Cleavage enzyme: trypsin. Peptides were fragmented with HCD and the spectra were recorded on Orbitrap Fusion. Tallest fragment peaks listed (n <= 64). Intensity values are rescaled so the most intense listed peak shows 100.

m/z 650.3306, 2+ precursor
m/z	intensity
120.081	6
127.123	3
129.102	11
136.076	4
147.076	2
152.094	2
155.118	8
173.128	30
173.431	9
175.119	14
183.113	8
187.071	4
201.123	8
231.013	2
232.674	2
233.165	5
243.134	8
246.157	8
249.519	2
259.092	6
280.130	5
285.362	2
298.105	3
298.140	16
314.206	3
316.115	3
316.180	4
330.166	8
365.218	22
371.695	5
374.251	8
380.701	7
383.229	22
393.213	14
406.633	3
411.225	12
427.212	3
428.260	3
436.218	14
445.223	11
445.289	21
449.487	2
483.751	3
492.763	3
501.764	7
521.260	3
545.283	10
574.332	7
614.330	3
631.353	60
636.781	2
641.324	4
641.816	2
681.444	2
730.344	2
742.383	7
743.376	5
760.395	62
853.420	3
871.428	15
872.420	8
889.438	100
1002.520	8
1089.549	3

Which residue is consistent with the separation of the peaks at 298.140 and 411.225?
It works out to 113.085, which fits leucine or isoleucine (L/I) (residue mass 113.084).

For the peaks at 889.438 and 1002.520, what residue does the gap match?
The distance between the peaks is 113.082, which fits the residue mass of leucine or isoleucine (L/I), 113.084.

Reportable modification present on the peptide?
Yes, this peptide has cyclisation to pyroglutamate on the N-terminus.

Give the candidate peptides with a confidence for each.
[Gln->pyro-Glu]-QVSIEEGEAKAR, probability 99%

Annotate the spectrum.
173.128 -> int SI-CO, 175.119 -> y1+, 183.113 -> a2+, 187.071 -> int EG, 201.123 -> int SI, 243.134 -> int IE, 246.157 -> y2+, 259.092 -> int EE, 280.130 -> b3-H2O+, 298.105 -> int EEG-H2O, 298.140 -> b3+, 316.115 -> int EEG, 316.180 -> y6++, 330.166 -> int SIE, 371.695 -> y7-H2O++, 374.251 -> y3+, 380.701 -> y7++, 383.229 -> a4+, 393.213 -> b4-H2O+, 411.225 -> b4+, 428.260 -> y4-NH3+, 436.218 -> y8-H2O++, 445.223 -> y8++, 445.289 -> y4+, 492.763 -> y9-H2O++, 501.764 -> y9++, 545.283 -> y10++, 574.332 -> y5+, 614.330 -> y6-NH3+, 631.353 -> y6+, 641.324 -> parent-H2O++, 641.816 -> parent-NH3++, 742.383 -> y7-H2O+, 743.376 -> y7-NH3+, 760.395 -> y7+, 871.428 -> y8-H2O+, 872.420 -> y8-NH3+, 889.438 -> y8+, 1002.520 -> y9+, 1089.549 -> y10+

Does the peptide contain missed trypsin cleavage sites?
1, on the C-terminal side of K10.